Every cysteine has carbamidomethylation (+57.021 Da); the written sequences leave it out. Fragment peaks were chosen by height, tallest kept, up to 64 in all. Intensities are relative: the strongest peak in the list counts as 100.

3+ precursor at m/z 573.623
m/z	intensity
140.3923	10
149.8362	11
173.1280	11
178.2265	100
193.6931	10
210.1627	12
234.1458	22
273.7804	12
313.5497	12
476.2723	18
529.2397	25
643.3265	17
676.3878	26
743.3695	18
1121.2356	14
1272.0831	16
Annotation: 234.1458: y2, 476.2723: y4, 529.2397: b4, 676.3878: y6, 743.3695: b6
Peptide matches: {"NREELTDNASILESK": "90%"}
Monoisotopic mass: 1717.8483 Da | Matched intensity: 33% | Cleavages seen: 5 of 14 | Source protein: Nucleoporin NUP637, putative (PBANKA_0107600, A0A509ACY3) | Protein positions: 4529-4543 | Taxon: Plasmodium berghei | Neutral mass: 1717.847 Da

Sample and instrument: The sample analysed here came from Plasmodium berghei ANKA. Experimental condition: strain: ANKA. Protease used: trypsin. The experiment used Orbitrap Fusion Lumos as its mass spectrometer.